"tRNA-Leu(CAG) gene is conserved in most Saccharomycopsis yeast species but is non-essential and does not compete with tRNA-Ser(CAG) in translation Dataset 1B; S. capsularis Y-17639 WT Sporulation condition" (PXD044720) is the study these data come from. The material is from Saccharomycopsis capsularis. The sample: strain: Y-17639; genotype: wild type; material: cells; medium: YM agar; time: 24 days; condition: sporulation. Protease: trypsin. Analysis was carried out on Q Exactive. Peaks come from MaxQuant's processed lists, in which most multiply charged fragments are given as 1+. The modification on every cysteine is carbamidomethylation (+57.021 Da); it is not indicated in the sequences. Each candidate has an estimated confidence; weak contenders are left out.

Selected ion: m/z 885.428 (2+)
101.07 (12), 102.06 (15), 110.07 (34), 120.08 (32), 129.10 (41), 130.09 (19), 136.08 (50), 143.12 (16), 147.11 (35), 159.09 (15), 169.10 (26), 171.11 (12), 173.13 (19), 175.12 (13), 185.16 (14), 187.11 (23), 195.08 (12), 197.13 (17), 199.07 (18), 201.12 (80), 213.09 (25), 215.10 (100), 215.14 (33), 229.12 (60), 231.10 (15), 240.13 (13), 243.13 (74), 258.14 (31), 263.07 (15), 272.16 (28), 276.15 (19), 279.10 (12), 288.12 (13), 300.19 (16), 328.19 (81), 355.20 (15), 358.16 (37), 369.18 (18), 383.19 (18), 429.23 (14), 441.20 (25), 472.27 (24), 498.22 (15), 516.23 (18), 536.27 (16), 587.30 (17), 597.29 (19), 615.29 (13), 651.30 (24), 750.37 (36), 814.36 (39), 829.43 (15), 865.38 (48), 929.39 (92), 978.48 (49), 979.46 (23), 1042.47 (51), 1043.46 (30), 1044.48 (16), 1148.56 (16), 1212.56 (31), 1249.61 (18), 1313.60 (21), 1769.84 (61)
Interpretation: VDLETGIIDYDM(ox)LEK
Probability: 99%
Modifications: oxidation on M12 | Formula: C77H124N16O29S | Calculated mass: 1768.8441 Da | Matched intensity: 54% | Backbone bonds with an ion: 12 of 14 | From protein: Serine hydroxymethyltransferase (DASC09_043300, A0AAV5QR33) | Location: 166-180 | Observed mass: 1768.841 Da | Order not shown by the fragments: V1-D2, M12-L13
Matched peaks:
imm E: 102.06
y1-H2O+: 129.10
y1-NH3+: 130.09
imm Y: 136.08
y1+: 147.11
a2+: 187.11
b2+: 215.10
y2-H2O+: 258.14
int TGI: 272.16
y2+: 276.15
int ETG: 288.12
a3+: 300.19
b3+: 328.19
int DLE: 358.16
y4-CH4SO+: 472.27
y4+: 536.27
a6+: 587.30
b6-H2O+: 597.29
b6+: 615.29
y5+: 651.30
y6-CH4SO+: 750.37
y6+: 814.36
y7+: 929.39
y8-CH4SO+: 978.48
y8+: 1042.47
y10+: 1212.56
y11+: 1313.60
p+: 1769.84